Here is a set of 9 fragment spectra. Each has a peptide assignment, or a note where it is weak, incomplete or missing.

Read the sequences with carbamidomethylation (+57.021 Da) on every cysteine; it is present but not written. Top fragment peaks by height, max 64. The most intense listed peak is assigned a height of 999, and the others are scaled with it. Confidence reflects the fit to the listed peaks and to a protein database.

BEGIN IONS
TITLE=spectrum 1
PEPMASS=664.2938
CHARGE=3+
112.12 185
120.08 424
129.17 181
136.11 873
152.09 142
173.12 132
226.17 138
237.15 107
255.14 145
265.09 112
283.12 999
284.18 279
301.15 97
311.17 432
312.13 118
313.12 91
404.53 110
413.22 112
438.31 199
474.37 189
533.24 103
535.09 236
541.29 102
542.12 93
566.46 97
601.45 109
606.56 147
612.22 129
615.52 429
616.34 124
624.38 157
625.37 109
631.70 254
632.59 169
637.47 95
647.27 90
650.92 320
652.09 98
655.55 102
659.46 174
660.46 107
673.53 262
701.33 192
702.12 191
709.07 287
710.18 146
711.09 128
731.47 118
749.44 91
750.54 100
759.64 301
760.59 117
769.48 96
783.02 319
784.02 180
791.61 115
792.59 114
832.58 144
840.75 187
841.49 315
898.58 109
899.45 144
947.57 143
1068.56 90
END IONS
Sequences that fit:
- FYYTAGSSS[Phospho]PTHAKSAHV, 75%
- FYYTAGSS[Phospho]SPTHAKSAHV, 15%
- FYYTAGS[Phospho]SSPTHAKSAHV, 5%
The site of the modification is ambiguous.
Source protein: Claudin-11 (CLDN11, O75508)
Position in protein: 190-207
Peak assignments, assuming the first: {"255.14": "y2", "413.22": "y4", "541.29": "y5", "612.22": "y6", "749.44": "y7", "947.57": "y9", "601.45": "y11++", "673.53": "y13++", "709.07": "y14++", "759.64": "y15++", "840.75": "y16++", "615.52": "y17+++", "311.17": "b2", "237.15": "y2-H2O", "731.47": "y7-H2O", "624.38": "y13-H3PO4++", "283.12": "a2", "474.37": "y9++ or b3", "631.70": "p-H3PO4+++", "120.08": "immonium F", "136.11": "immonium Y"}

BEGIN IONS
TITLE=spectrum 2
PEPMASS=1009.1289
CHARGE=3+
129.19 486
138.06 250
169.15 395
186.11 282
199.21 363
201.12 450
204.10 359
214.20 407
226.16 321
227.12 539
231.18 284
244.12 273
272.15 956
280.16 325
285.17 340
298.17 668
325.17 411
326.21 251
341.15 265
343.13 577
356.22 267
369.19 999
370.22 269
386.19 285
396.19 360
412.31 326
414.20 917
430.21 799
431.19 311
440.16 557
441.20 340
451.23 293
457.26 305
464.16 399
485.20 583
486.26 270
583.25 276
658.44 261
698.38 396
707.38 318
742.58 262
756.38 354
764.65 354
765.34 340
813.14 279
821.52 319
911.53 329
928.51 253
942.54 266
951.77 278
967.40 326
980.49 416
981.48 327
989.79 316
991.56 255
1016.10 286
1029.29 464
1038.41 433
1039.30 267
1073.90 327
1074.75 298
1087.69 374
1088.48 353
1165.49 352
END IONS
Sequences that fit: unidentified

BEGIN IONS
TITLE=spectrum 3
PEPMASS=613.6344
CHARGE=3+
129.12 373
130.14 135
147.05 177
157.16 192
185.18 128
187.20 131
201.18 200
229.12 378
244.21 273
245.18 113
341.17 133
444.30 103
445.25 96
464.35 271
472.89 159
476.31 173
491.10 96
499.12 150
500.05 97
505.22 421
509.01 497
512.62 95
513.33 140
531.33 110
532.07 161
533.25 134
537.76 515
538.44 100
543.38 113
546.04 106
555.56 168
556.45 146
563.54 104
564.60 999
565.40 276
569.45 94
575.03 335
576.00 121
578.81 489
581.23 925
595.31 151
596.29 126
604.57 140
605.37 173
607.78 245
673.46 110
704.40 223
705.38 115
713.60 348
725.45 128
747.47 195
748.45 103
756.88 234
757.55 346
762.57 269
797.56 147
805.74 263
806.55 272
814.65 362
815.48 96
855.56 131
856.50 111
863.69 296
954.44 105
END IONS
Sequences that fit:
- LDSPSRS[Phospho]PSKVEVTEK, 80%
- LDSPS[Phospho]RSPSKVEVTEK, 5%
- LDSPSRSPS[Phospho]KVEVTEK, 5%
The site of the modification is ambiguous.
Source protein: Phospholipid transfer protein C2CD2L (C2CD2L, O14523)
Position in protein: 462-477
Peak assignments, assuming the first: {"147.05": "y1", "476.31": "y4", "605.37": "y5", "704.40": "y6", "509.01": "y9++", "762.57": "y13++", "537.76": "y14+++", "863.69": "y15++", "229.12": "b2", "129.12": "y1-H2O", "505.22": "y14-H3PO4+++", "814.65": "y15-H3PO4++", "725.45": "b7-H3PO4", "201.18": "a2", "713.60": "y13-H3PO4++ or y12++", "581.23": "p-H3PO4+++", "607.78": "p-H2O+++", "705.38": "y6 isotope"}

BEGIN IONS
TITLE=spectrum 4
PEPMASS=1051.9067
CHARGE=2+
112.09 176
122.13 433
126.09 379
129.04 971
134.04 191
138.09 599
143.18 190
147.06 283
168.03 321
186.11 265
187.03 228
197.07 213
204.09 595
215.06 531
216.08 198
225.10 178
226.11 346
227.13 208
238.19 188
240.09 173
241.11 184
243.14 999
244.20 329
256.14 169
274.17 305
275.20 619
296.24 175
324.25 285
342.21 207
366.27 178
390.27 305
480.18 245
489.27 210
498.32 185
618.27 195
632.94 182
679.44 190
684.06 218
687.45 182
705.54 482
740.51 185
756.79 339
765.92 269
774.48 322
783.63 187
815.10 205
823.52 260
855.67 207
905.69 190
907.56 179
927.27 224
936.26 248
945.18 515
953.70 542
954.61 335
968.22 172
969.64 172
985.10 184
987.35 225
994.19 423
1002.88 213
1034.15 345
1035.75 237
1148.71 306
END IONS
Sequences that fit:
- ELVSS[Phospho]SSSGS[Phospho]DSDSEVDKK, 10%
- ELVS[Phospho]SSSSGS[Phospho]DSDSEVDKK, 10%
- ELVSS[Phospho]SSSGSDS[Phospho]DSEVDKK, 5%
- ELVSSSSS[Phospho]GS[Phospho]DSDSEVDKK, 5%
- another sequence or form, 70%
The site of the modification is ambiguous.
Peak assignments, assuming the first: {"147.06": "y1", "275.20": "y2", "390.27": "y3", "489.27": "y4", "618.27": "y5", "907.56": "y8", "987.35": "y18++", "243.14": "b2", "342.21": "b3", "129.04": "y1-H2O", "687.45": "y6-H2O", "225.10": "b2-H2O", "324.25": "b3-H2O", "498.32": "b5-H3PO4", "215.06": "a2", "705.54": "y14-H3PO4++ or y6", "1002.88": "p-H3PO4++"}

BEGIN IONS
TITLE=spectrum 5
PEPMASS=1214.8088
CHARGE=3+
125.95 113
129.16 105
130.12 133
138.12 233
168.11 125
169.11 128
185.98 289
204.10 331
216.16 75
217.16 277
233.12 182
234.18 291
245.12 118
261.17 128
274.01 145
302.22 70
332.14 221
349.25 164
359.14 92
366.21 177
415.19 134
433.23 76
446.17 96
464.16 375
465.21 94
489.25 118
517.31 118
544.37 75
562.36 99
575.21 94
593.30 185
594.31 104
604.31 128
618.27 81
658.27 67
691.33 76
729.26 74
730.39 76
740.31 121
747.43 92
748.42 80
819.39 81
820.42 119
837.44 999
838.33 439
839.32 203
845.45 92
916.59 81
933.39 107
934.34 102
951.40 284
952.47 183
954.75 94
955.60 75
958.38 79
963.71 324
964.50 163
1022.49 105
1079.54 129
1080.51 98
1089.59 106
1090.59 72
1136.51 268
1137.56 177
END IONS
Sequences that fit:
- GQPYATEWSDDES[Phospho]GNPFGGSETNGGANPFEDDSK, 45%
- GQPYATEWSDDESGNPFGGSET[Phospho]NGGANPFEDDSK, 20%
- GQPYATEWSDDESGNPFGGS[Phospho]ETNGGANPFEDDSK, 20%
- GQPYATEWS[Phospho]DDESGNPFGGSETNGGANPFEDDSK, 15%
The site of the modification is ambiguous.
Source protein: Protein kinase C and casein kinase substrate in neurons protein 1 (PACSIN1, Q9BY11)
Position in protein: 353-386
Peak assignments, assuming the first: {"234.18": "y2", "349.25": "y3", "464.16": "y4", "593.30": "y5", "740.31": "y6", "837.44": "y7", "951.40": "y8", "1022.49": "y9", "1079.54": "y10", "1136.51": "y11", "963.71": "y19++", "185.98": "b2", "517.31": "b5", "618.27": "b6", "747.43": "b7", "933.39": "b8", "129.16": "y1-H2O", "130.12": "y1-NH3", "216.16": "y2-H2O", "217.16": "y2-NH3", "332.14": "y3-NH3", "819.39": "y7-H2O", "168.11": "b2-H2O", "169.11": "b2-NH3", "729.26": "b7-H2O", "730.39": "b7-NH3", "489.25": "a5", "446.17": "b4 or y4-H2O", "465.21": "y4 isotope", "838.33": "y7 isotope", "952.47": "y8 isotope", "1080.51": "y10 isotope", "1137.56": "y11 isotope"}

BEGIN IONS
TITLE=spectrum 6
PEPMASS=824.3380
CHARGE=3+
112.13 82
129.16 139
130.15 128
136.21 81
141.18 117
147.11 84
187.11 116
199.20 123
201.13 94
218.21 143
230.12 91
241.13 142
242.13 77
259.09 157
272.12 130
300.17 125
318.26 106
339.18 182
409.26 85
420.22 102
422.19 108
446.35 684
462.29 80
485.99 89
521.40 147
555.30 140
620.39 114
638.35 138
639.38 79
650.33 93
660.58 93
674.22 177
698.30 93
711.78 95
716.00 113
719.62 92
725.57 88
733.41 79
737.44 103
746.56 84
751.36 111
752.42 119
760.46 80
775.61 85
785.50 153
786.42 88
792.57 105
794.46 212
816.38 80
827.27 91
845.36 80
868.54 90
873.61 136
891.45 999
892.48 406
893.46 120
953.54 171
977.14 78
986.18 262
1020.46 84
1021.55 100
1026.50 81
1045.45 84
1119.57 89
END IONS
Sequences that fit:
- ESPLQT[Phospho]PTEDGSEEPGSETSDAK, 55%
- ES[Phospho]PLQTPTEDGSEEPGSETSDAK, 25%
- ESPLQTPTEDGS[Phospho]EEPGSETSDAK, 10%
- ESPLQTPT[Phospho]EDGSEEPGSETSDAK, 5%
The site of the modification is ambiguous.
Source protein: Microtubule-associated protein tau (MAPT, P10636)
Position in protein: 45-67
Peak assignments, assuming the first: {"147.11": "y1", "218.21": "y2", "420.22": "y4", "521.40": "y5", "650.33": "y6", "737.44": "y7", "794.46": "y8", "891.45": "y9", "446.35": "y9++", "1020.46": "y10", "868.54": "y17++", "555.30": "b5", "1026.50": "b19++", "129.16": "y1-H2O", "201.13": "y2-NH3", "760.46": "y15-H2O++", "409.26": "b4-H2O", "816.38": "b7-NH3", "1045.45": "b9-H2O", "638.35": "b6-H3PO4 or y13-H2O++", "892.48": "y9 isotope"}

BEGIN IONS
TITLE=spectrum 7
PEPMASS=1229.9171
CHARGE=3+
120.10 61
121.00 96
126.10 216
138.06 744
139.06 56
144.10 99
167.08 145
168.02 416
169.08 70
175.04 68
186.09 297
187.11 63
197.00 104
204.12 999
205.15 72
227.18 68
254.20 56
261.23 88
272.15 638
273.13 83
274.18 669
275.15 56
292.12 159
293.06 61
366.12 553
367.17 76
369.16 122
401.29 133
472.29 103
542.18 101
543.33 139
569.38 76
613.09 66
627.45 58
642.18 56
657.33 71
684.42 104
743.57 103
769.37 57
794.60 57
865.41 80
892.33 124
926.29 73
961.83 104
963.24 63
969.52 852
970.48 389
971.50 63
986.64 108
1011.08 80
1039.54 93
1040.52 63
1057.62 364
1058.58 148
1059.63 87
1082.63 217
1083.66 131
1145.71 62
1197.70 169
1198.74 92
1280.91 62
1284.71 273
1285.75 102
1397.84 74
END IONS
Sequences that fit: unknown

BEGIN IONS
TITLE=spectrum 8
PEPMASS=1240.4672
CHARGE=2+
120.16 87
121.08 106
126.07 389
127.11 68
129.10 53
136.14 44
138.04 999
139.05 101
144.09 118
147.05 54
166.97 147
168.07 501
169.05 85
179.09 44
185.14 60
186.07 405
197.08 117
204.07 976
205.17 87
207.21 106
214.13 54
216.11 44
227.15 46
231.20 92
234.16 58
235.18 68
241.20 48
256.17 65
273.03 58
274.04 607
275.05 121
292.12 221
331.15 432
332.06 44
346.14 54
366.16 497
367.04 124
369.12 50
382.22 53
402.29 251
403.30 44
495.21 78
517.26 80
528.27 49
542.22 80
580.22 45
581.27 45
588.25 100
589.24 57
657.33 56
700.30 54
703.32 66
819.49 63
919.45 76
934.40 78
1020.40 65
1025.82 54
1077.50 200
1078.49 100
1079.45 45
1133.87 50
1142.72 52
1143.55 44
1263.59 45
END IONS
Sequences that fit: no peptide assigned

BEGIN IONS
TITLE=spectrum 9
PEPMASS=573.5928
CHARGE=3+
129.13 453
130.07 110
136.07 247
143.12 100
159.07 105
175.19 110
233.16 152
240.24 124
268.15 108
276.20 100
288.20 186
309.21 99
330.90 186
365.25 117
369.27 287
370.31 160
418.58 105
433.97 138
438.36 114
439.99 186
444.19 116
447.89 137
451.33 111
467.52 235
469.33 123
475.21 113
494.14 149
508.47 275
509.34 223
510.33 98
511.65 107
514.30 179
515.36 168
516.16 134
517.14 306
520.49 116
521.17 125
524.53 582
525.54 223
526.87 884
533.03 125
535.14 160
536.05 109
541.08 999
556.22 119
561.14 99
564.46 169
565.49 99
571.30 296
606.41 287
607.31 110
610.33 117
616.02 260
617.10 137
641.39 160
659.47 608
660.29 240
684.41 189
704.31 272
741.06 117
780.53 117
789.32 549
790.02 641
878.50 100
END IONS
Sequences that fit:
- AS[Phospho]YSSQHGHLGPELR, 55%
- ASYS[Phospho]SQHGHLGPELR, 30%
- ASYSS[Phospho]QHGHLGPELR, 10%
- ASY[Phospho]SSQHGHLGPELR, 5%
The site of the modification is ambiguous.
Source protein: Catenin delta-2 (CTNND2, Q9UQB3)
Position in protein: 397-411
Peak assignments, assuming the first: {"175.19": "y1", "288.20": "y2", "514.30": "y4", "571.30": "y5", "684.41": "y6", "878.50": "y8", "508.47": "y9++", "616.02": "y11++", "659.47": "y12++", "741.06": "y13++", "704.31": "b6", "469.33": "b9-H3PO4++", "439.99": "y8++ or y12+++", "541.08": "p-H3PO4+++", "136.07": "immonium Y"}

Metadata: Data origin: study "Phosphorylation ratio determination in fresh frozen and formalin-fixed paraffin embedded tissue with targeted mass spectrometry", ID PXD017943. The specimen is from Homo sapiens. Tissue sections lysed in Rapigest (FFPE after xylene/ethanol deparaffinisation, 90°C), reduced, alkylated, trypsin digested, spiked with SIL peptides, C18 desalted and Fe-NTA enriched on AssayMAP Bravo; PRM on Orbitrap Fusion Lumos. Acquisition instrument: Orbitrap Fusion Lumos. Fragment tolerance: 0.5 m/z.